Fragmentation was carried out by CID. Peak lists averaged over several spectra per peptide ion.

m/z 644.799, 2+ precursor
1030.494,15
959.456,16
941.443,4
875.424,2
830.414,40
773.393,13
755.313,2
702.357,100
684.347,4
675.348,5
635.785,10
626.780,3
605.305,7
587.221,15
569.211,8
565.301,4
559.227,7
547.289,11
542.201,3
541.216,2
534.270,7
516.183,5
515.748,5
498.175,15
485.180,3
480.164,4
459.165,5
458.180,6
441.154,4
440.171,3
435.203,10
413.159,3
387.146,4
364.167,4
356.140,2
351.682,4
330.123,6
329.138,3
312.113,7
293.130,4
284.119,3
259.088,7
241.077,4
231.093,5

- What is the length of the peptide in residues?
  13 residues long.

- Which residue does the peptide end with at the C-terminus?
  Histidine, written H.

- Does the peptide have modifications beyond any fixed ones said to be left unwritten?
  None to report.

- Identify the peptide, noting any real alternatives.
  EEAEGAPAVAAHH
Estimated probability: 0.99
Lower-ranked matches: none close

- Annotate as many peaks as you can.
  293.13: y2
364.17: y3
435.20: y4
534.27: y5
605.31: y6
702.36: y7
351.68: y7(2+)
773.39: y8
830.41: y9
959.46: y10
1030.49: y11
515.75: y11(2+)
259.09: b2
330.12: b3
459.17: b4
516.18: b5
587.22: b6
755.31: b8
941.44: y10-H2O
241.08: b2-H2O
312.11: b3-H2O
441.15: b4-H2O
498.18: b5-H2O
569.21: b6-H2O
231.09: a2
559.23: a6
635.79: parent-H2O(2+)
329.14: int(AEGA)
387.15: int(EAEG)
547.29: int(PAVAAH)

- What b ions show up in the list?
  b2, b3, b4, b5, b6 and b8.

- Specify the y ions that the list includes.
  y2, y3, y4, y5, y6, y7, y8, y9, y10 and y11.

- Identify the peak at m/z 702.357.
  The ion observed at m/z 702.357 is y7. It represents the last 7 residues (PAVAAHH), charge 1+.

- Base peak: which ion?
  The ion y7 accounts for m/z 702.357: the last 7 residues (PAVAAHH), charge 1+.